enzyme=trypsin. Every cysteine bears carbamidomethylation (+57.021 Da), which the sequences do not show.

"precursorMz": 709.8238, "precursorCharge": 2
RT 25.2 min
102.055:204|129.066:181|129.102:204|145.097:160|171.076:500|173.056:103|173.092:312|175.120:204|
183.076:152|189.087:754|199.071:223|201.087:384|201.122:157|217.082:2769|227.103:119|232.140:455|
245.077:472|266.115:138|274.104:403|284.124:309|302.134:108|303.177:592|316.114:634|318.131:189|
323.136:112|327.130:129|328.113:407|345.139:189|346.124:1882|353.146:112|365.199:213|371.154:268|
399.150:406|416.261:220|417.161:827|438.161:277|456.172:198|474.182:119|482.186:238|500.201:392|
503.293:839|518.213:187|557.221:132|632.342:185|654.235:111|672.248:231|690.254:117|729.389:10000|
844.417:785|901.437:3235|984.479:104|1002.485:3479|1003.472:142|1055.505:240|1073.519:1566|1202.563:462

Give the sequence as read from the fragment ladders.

From precursor m/z 709.8238 and charge 2+, the neutral mass comes to 1417.633 Da.

y series, reading in from the C-terminus, initial value water plus a proton (19.018):
y1 175.120: +156.102 = R
y2 232.140: +57.020 = G
y3 303.177: +71.037 = A
y4 416.261: +113.084 = L/I
y5 503.293: +87.032 = S
y6 632.342: +129.049 = E
y7 729.389: +97.047 = P
y8 844.417: +115.028 = D
y9 901.437: +57.020 = G
y10 1002.485: +101.048 = T
y11 1073.519: +71.034 = A
y12 1202.563: +129.044 = E
Delta (MH+ - last y): 216.08 = a gap (could be D + T, or E + S, in either order)

b series read N-terminus first; origin at a proton (1.007):
b2 217.082: +216.075 = a gap (could be D + T, or E + S, in either order)
b3 346.124: +129.042 = E
b4 417.161: +71.037 = A
b5 518.213: +101.052 = T
b7 690.254: +172.041 = a gap (could be D + G, in either order)

Partial sequence: [gap 216.075]EATGDPESLAGR. Any L could be I.

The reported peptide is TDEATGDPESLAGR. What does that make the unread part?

The gap of 216.075 is TD, calculated 216.075.
Calculated mass 1417.632 Da; observed 1417.633 Da.

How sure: 0.99
Assignments: 102.055 is immonium E; 129.066 is int(AG); 145.097 is int(AT-CO); 173.056 is int(GD); 173.092 is int(AT); 175.120 is y1; 183.076 is int(EA-H2O); 189.087 is a2; 199.071 is b2-H2O; 201.087 is int(EA); 201.122 is int(SL); 217.082 is b2; 227.103 is int(PE); 232.140 is y2; 245.077 is int(DE); 274.104 is int(TGD); 284.124 is int(EAT-H2O); 302.134 is int(EAT); 303.177 is y3; 316.114 is int(DEA); 318.131 is a3; 328.113 is b3-H2O; 345.139 is int(ATGD); 346.124 is b3; 365.199 is y7^2; 371.154 is int(TGDP); 399.150 is b4-H2O; 416.261 is y4; 417.161 is b4; 500.201 is b5-H2O; 503.293 is y5; 518.213 is b5; 557.221 is b6-H2O; 632.342 is y6; 672.248 is b7-H2O; 690.254 is b7; 729.389 is y7; 844.417 is y8; 901.437 is y9; 984.479 is y10-H2O; 1002.485 is y10; 1055.505 is y11-H2O; 1073.519 is y11; 1202.563 is y12